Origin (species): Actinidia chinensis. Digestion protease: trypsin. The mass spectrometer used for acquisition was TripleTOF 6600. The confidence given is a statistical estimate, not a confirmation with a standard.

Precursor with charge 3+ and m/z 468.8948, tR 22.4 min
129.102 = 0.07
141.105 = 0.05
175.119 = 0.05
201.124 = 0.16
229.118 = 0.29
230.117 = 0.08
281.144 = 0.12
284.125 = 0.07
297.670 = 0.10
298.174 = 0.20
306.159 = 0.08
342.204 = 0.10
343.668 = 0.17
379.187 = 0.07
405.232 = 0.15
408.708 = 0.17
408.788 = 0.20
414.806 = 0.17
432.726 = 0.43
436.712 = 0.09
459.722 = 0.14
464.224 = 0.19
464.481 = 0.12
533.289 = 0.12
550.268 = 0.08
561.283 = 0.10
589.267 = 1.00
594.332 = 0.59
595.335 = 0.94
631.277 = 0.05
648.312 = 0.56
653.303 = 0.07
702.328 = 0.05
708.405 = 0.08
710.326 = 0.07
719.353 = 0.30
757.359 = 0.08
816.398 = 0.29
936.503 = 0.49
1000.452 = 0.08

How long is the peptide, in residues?
Peptide length = 12 residues.

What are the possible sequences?
DRGPYPADQVMR
Conf.: almost certain

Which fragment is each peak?
y1 175.12 | int(PAD) 284.13 | y2 306.16 | b6^2 343.67 | b7^2 379.19 | y3 405.23 | y7^2 408.71 | y4 533.29 | b10^2 550.27 | a5 561.28 | b5 589.27 | y5-NH3 631.28 | y5 648.31 | y6-NH3 702.33 | y6 719.35 | b7 757.36 | y7 816.40 | b9 1000.45